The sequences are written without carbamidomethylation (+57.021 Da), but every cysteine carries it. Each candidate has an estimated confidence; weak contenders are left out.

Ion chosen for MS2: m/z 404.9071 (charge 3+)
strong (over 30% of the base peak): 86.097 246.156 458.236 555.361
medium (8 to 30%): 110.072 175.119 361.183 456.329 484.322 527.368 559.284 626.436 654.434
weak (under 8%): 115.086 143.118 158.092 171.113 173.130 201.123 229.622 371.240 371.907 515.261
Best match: RLTLAVTPDAR
Match confidence: 99%
Error: +0.7 ppm
Bonds covered: 8 of 10
Fragment ions: imm L/I = 86.097 | internal-AV-CO = 143.118 | y1-NH3 = 158.092 | internal-AV = 171.113 | internal-VT-CO = 173.130 | y1 = 175.119 | internal-VT = 201.123 | y4²⁺ = 229.622 | y2 = 246.156 | y3 = 361.183 | b3 = 371.240 | a4 = 456.329 | y4 = 458.236 | b4 = 484.322 | a5 = 527.368 | b5 = 555.361 | y5 = 559.284 | a6 = 626.436 | b6 = 654.434

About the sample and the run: The sample comes from Microbacterium sp. Sample conditions: strain: HG3. Enzyme: trypsin. Instrument for these spectra: Q Exactive HF.